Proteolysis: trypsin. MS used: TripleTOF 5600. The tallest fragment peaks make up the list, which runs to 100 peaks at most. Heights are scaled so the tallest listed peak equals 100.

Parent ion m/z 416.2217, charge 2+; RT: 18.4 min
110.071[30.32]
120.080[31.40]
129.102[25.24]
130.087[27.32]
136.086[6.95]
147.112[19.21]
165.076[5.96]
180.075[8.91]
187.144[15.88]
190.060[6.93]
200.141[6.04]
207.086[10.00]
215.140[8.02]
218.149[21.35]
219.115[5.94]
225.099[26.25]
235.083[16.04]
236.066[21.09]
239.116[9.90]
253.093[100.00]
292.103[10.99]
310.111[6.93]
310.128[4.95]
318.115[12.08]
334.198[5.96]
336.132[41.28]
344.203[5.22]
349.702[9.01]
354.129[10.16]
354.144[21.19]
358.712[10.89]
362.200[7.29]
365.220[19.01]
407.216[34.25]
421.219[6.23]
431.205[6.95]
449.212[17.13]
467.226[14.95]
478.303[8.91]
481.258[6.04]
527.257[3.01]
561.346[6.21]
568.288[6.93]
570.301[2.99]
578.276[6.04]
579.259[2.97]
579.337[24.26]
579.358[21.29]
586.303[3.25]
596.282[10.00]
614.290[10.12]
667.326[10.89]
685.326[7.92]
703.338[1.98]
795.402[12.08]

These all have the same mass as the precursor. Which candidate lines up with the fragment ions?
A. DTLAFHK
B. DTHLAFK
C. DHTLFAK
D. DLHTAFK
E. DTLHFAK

Candidate C.

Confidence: 0.99
Ions assigned: 147.11: y1 +K, 218.15: y2 +A, 365.22: y3 +F, 478.30: y4 +L, 579.36: y5 +T, 358.71: y6(2+) +H, 253.09: b2 +DH, 354.14: b3 +T, 467.23: b4 +L, 614.29: b5 +F, 685.33: b6 +A, 129.10: y1-18, 130.09: y1-17, 200.14: y2-18, 561.35: y5-18, 349.70: y6-18(2+), 235.08: b2-18, 336.13: b3-18, 449.21: b4-18, 596.28: b5-18, 667.33: b6-18, 225.10: a2, 586.30: a5, 407.22: prec-18(2+), 187.14: internal TL-28, 215.14: internal TL, 219.12: internal FA, 239.12: internal HT, 110.07: immonium H, 120.08: immonium F